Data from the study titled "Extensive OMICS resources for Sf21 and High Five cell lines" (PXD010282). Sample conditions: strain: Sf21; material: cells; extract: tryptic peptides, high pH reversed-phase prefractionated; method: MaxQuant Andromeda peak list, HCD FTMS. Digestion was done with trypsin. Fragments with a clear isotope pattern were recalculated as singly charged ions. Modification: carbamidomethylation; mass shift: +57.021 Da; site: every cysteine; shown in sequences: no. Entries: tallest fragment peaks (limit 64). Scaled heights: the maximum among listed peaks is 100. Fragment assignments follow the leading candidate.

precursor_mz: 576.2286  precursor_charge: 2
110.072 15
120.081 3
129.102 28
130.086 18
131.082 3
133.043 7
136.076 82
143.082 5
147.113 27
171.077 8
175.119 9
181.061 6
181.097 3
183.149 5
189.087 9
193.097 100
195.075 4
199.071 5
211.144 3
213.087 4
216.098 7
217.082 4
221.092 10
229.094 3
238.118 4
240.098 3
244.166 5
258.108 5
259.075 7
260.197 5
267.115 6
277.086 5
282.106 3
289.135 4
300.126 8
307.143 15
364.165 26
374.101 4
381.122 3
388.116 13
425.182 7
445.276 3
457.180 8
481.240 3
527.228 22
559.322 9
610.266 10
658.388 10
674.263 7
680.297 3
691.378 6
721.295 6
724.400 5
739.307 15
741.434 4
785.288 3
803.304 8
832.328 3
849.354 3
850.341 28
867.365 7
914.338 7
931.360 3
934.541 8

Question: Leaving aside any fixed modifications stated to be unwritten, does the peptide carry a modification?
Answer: The answer is yes: oxidation on M5.

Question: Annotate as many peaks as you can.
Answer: 147.113 = y1+, 307.143 = y2+, 364.165 = y3+, 527.228 = y4+, 674.263 = y5+, 803.304 = y6+, 931.360 = y7+, 221.092 = b2+, 129.102 = y1-H2O+, 130.086 = y1-NH3+, 289.135 = y2-H2O+, 610.266 = y5-CH4SO+, 739.307 = y6-CH4SO+, 785.288 = y6-H2O+, 867.365 = y7-CH4SO+, 914.338 = y7-NH3+, 457.180 = y7-H2O++, 193.097 = a2+, 240.098 = int. QE-H2O, 258.108 = int. QE, 259.075 = int. EM[Oxidation]-H2O, 277.086 = int. EM[Oxidation], 381.122 = int. YGC, 133.043 = Imm-C(cam), 136.076 = Imm-Y

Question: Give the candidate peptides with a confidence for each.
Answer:
- GYQEM[Oxidation]YGCK: confident

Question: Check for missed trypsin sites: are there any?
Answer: There are none.